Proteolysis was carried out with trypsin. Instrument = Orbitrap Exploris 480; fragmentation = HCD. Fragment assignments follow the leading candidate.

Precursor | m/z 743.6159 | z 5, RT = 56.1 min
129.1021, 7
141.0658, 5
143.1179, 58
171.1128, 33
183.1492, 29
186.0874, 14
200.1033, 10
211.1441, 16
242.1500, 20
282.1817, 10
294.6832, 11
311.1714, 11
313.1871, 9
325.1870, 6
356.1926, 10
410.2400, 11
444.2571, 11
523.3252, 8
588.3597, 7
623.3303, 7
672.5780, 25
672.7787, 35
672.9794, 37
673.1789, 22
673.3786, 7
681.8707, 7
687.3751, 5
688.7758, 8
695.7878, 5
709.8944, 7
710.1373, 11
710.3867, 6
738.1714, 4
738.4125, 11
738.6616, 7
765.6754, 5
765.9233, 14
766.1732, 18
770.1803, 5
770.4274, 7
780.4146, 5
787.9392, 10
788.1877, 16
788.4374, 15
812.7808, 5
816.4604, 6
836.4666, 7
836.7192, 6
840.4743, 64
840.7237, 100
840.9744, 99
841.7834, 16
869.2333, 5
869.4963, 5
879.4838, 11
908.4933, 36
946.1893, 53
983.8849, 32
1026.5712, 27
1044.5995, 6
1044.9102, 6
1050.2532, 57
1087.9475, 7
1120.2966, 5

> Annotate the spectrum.
  143.12 a(2)+
  171.11 b(2)+
  242.15 b(3)+
  282.18 int. PIA
  294.68 y(5)++
  313.19 int. IAQ
  325.19 int. NPI
  356.19 b(4)+
  410.24 int. PIAQ
  444.26 y(8)++
  523.33 int. PIAQI
  588.36 y(5)+
  623.33 y(12)++
  687.38 y(13)++
  780.41 y(15)++
  812.78 y(22)+++
  816.46 y(7)+
  841.78 y(23)+++
  869.50 y(8)-H2O+
  879.48 y(24)+++
  908.49 y(25)+++
  946.19 y(26)+++
  983.88 y(27)+++
  1026.57 y(28)+++
  1050.25 y(29)+++
  1087.95 y(30)+++
  1120.30 y(31)+++

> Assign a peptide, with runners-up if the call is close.
#1 GIANPIAQILSLSMLLRYSLGEKTAADAIDSAVRR | very high

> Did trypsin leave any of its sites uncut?
Number missed: 3, directly after R17, K23 and R34.

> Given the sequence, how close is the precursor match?
The expected m/z is 743.6132, making the error +3.6 ppm.

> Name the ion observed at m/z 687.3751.
mz=687.3751; ion=y(13)++; description=the last 13 residues (KTAADAIDSAVRR), charge 2+

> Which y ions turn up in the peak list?
y5, y7, y8, y12, y13, y15, y22, y23, y24, y25, y26, y27, y28, y29, y30 and y31.